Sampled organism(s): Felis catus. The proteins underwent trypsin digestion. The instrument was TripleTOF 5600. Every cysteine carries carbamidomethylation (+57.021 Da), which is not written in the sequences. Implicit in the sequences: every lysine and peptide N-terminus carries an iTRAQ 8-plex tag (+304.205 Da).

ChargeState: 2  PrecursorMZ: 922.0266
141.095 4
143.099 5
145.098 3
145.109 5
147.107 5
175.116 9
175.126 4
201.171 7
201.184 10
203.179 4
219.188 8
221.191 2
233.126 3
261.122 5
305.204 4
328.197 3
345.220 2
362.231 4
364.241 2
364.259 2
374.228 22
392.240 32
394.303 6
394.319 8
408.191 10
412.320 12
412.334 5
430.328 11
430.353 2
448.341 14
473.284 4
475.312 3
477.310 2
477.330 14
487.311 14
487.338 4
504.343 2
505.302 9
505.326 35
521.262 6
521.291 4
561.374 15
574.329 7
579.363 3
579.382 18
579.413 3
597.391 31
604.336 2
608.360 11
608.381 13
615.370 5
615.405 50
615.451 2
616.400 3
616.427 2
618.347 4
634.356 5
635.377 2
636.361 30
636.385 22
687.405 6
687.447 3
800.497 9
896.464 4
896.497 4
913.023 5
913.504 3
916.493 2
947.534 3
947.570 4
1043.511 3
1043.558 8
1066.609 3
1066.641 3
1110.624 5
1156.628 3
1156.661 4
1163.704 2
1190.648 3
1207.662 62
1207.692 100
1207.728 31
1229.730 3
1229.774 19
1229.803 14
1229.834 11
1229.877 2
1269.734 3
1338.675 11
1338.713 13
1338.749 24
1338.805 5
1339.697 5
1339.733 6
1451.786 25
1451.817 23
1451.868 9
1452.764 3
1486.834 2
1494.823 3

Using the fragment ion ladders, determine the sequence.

The precursor's neutral mass is 1842.039 Da, given m/z 922.0266 and charge 2+.

Here is the y series, read from the C-terminus and starting from water plus a proton (19.018):
y1 175.116: +156.098 = R
y3 345.220: +170.104 = a mass that would fit A + V, or G + L/I
y4 473.284: +128.064 = Q
y5 574.329: +101.045 = T
y6 687.405: +113.076 = L/I
y7 800.497: +113.092 = L/I
y8 947.570: +147.073 = F
y9 1110.624: +163.054 = Y
y10 1207.692: +97.068 = P
y11 1338.713: +131.021 = M
y12 1451.817: +113.104 = L/I
How far from the last y ion to MH+? 391.23 = S with the terminal +304.21

b ladder, starting at 1.007 for a proton, read from the N-terminus:
b1 392.240: +391.233 = S with the terminal +304.21
b2 505.326: +113.086 = L/I
b3 636.361: +131.035 = M
b5 896.497: +260.136 = a mass that would fit F + L/I, or L/I + M(+15.99), or P + Y
b6 1043.558: +147.061 = F
b7 1156.628: +113.070 = L/I

Result: SLMPYFLLTQ{170.104}R, incomplete where a mass is shown. L stands for leucine or isoleucine, which have the same mass.

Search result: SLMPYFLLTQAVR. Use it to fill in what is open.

AV weighs 170.106, for the gap of 170.104.
Calculated mass 1842.038 Da; observed 1842.039 Da.

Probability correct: 99%
Ions assigned: 175.116 -> y1; 345.220 -> y3; 473.284 -> y4; 574.329 -> y5; 687.405 -> y6; 800.497 -> y7; 947.570 -> y8; 1110.624 -> y9; 1207.692 -> y10; 604.336 -> y10 2+; 1338.713 -> y11; 1451.817 -> y12; 392.240 -> b1; 505.326 -> b2; 636.361 -> b3; 896.497 -> b5; 1043.558 -> b6; 1156.628 -> b7; 1269.734 -> b8; 328.197 -> y3-NH3; 1190.648 -> y10-NH3; 487.311 -> b2-H2O; 618.347 -> b3-H2O; 364.241 -> a1; 477.330 -> a2; 608.381 -> a3; 913.023 -> precursor-H2O 2+; 913.504 -> precursor-NH3 2+; 408.191 -> internal PYF; 634.356 -> internal PYFLL